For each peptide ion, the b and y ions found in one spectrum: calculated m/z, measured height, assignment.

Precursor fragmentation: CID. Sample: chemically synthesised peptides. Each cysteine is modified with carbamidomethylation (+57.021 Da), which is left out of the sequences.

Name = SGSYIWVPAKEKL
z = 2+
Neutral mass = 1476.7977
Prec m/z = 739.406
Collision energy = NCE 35
MZ	relative abundance [%]	ion
232.093	1	b3+
260.197	2	y2+
389.239	3	y3+
395.156	7	b4+
508.240	13	b5+
517.334	5	y4+
542.332	2	y9++
545.290	1	b10++
588.372	2	y5+
623.863	6	y10++
667.379	9	y11++
673.859	11	b12++
685.424	100	y6+
694.320	18	b6+
695.890	6	y12++
784.493	32	y7+
793.388	28	b7+
890.441	2	b8+
961.478	2	b9+
970.572	70	y8+
1083.656	12	y9+
1089.573	2	b10+
1218.615	9	b11+
END

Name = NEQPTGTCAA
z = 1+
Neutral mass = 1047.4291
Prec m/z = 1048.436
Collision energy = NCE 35
MZ	relative abundance [%]	ion
372.151	1	b3+
570.252	5	b5+
580.240	1	y6+
627.273	4	b6+
677.292	100	y7+
728.321	9	b7+
805.351	15	y8+
888.352	9	b8+
934.393	4	y9+
959.389	17	b9+
END

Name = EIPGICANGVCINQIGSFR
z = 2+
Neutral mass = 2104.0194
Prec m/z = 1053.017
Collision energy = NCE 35
MZ	relative abundance [%]	ion
466.241	3	y4+
579.325	1	y5+
707.383	1	y6+
741.360	1	b7+
821.426	4	y7+
931.954	100	y17++
934.510	3	y8+
988.496	2	y18++
1011.493	3	b10+
1094.541	8	y9+
1193.609	1	y10+
1250.631	4	y11+
1284.608	1	b12+
1364.674	2	y12+
1435.711	2	y13+
1595.742	3	y14+
1639.793	1	b15+
END

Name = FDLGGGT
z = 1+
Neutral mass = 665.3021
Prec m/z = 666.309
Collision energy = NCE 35
MZ	relative abundance [%]	ion
234.108	1	y3+
263.103	4	b2+
291.130	7	y4+
376.187	10	b3+
404.214	47	y5+
433.208	21	b4+
490.230	55	b5+
519.241	21	y6+
547.251	100	b6+
END

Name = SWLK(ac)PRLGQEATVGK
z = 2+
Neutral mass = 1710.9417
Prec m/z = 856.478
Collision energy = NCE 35
MZ	relative abundance [%]	ion
274.119	16	b2+
303.203	9	y3+
366.698	3	y7++
387.203	12	b3+
395.209	2	y8++
404.250	15	y4+
451.751	1	y9++
462.277	1	b7++
475.287	11	y5+
490.787	7	b8++
554.817	2	b9++
557.308	14	b4+
578.328	6	y11++
604.330	7	y6+
619.338	3	b10++
654.361	9	b5+
663.380	39	y12++
705.380	8	b12++
719.922	39	y13++
732.389	10	y7+
754.915	7	b13++
783.425	6	b14++
789.410	8	y8+
810.462	11	b6+
812.962	13	y14++
902.494	5	y9+
923.546	10	b7+
980.568	6	b8+
1058.595	5	y10+
1108.626	15	b9+
1155.648	100	y11+
1237.669	28	b10+
1308.706	23	b11+
1325.754	21	y12+
1409.754	21	b12+
1438.838	5	y13+
1508.822	47	b13+
1565.844	14	b14+
END

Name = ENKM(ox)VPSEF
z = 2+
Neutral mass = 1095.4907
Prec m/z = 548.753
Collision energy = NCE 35
MZ	relative abundance [%]	ion
166.086	14	y1+
295.129	6	y2+
372.188	2	b3+
382.161	7	y3+
401.692	8	b7++
427.210	4	y7++
466.213	38	b8++
479.214	100	y4+
484.231	3	y8++
519.223	5	b4+
578.282	6	y5+
618.292	25	b5+
715.344	3	b6+
725.317	1	y6+
802.376	5	b7+
853.412	3	y7+
931.419	5	b8+
END

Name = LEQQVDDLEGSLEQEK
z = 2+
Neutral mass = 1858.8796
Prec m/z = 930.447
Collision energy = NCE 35
MZ	relative abundance [%]	ion
276.155	3	y2+
371.193	6	b3+
404.214	9	y3+
499.251	11	b4+
533.257	21	y4+
598.320	28	b5+
646.341	24	y5+
681.325	3	y12++
713.346	16	b6+
733.373	22	y6+
745.354	5	y13++
790.394	100	y7+
809.384	41	y14++
828.373	15	b7+
873.905	9	y15++
919.437	45	y8+
941.457	8	b8+
1032.521	27	y9+
1070.500	43	b9+
1127.521	10	b10+
1147.548	27	y10+
1214.554	12	b11+
1262.575	91	y11+
1327.638	8	b12+
1361.643	28	y12+
1456.680	13	b13+
1489.702	11	y13+
1584.739	8	b14+
1617.760	1	y14+
1713.781	9	b15+
END

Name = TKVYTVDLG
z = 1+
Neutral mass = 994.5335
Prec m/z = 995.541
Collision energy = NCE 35
MZ	relative abundance [%]	ion
492.282	6	b4+
504.266	1	y5+
593.329	9	b5+
667.330	5	y6+
692.398	41	b6+
766.398	2	y7+
807.425	33	b7+
894.493	4	y8+
920.509	100	b8+
END

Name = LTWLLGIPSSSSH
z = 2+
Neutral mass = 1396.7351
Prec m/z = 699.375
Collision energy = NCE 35
MZ	relative abundance [%]	ion
401.218	5	b3+
504.205	1	y5+
514.302	14	b4+
592.309	15	y11++
601.258	100	y6+
627.386	27	b5+
642.833	7	y12++
684.408	16	b6+
714.342	13	y7+
771.363	68	y8+
797.492	50	b7+
884.447	23	y9+
997.531	5	y10+
1068.609	1	b10+
1183.611	1	y11+
1242.673	2	b12+
END